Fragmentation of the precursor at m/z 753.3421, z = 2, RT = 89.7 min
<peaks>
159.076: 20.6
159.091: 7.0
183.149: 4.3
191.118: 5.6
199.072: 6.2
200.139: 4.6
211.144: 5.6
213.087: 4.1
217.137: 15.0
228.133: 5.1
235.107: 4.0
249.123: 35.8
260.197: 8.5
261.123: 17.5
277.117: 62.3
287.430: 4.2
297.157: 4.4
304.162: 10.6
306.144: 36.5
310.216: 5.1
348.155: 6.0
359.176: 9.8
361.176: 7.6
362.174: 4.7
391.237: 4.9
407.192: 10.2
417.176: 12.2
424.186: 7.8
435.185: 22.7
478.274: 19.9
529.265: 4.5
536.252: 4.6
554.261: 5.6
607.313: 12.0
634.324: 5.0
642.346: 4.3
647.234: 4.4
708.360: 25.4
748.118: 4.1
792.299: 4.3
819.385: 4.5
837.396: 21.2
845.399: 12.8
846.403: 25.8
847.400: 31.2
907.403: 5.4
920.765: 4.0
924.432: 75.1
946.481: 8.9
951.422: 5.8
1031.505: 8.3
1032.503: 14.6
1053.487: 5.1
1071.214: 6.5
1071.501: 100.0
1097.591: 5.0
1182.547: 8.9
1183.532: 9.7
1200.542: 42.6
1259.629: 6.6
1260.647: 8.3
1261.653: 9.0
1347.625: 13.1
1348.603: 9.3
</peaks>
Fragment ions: y9 (1071.50); y8 (924.43); int FE (277.12); y10 (1200.54); b3 (306.14); int FE-28 (249.12); y6 (708.36); b4 (435.19); y7 (837.40); b2 (159.08); y4 (478.27); y11 (1347.63); b4-18 (417.18); y5 (607.31); a4 (407.19); y10-18 (1182.55); y2 (260.20); int FEF (424.19); int AFE (348.16); y8-17 (907.40); y9-18 (1053.49); y3 (391.24); y9^2 (536.25); y7-18 (819.39); int FS (235.11)
Peptide candidates: {"SAFEFSETESMLK": "99%"}
Mods: none
Molecular formula: C66H100N14O24S
Calculated monoisotopic mass: 1504.6756 Da
Mass error: -3.9 ppm
Matched intensity: 64%
Bonds covered: 10 of 12
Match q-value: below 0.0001
Source protein: Leukotriene A(4) hydrolase (Lta4h, A0A3L7IHY9)
Residues: 231-243
Protein's organism: Cricetulus griseus
Precursor neutral mass: 1504.670 Da
Order not shown by the fragments: S1-A2, L12-K13

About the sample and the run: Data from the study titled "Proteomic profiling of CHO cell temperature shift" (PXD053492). Biological source: Cricetulus griseus. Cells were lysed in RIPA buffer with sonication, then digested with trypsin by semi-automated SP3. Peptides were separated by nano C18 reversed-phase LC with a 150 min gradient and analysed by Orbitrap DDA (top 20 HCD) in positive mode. The sample: strain: CHO-K1 (monoclonal antibody producing); material: cells; medium: SFM-II; treatment: temperature shift to 31 °C. Peptides were generated by digestion with trypsin. Data were collected with HCD fragmentation on Orbitrap Eclipse.